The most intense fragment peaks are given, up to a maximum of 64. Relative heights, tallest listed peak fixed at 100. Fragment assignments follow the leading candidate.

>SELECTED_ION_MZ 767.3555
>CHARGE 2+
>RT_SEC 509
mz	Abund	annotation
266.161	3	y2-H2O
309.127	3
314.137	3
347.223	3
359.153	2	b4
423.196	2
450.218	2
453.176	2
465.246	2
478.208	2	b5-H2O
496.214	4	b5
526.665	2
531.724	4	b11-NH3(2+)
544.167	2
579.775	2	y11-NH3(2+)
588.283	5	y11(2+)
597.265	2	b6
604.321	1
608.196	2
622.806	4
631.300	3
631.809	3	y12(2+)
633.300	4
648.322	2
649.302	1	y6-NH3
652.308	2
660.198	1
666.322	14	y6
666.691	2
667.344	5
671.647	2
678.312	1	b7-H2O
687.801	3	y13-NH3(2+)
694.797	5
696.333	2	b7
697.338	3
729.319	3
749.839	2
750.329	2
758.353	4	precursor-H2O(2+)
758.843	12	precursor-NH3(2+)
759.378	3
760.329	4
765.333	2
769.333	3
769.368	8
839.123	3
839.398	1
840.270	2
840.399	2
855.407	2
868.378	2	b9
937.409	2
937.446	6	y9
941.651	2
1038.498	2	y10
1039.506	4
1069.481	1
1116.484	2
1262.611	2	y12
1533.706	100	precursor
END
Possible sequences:
1. AAESHTVGDPNGNHK [90%]
Precursor mass error: -0.2 ppm
Intensity explained: 62%
Bonds covered: 6 of 14
Source protein: Aldehyde dehydrogenase (CCNA_00424, A0A0H3C6U9)
Taxon: Caulobacter vibrioides
Residues the ladder does not order: A1-E3, G8-D9, P10-K15

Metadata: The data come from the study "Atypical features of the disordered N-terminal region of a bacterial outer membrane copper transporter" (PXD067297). Sample: Caulobacter vibrioides NA1000. Recorded for this sample: strain: NA1000; medium: PYE. The protein sample was treated with trypsin for digestion. MS instrument: timsTOF Pro.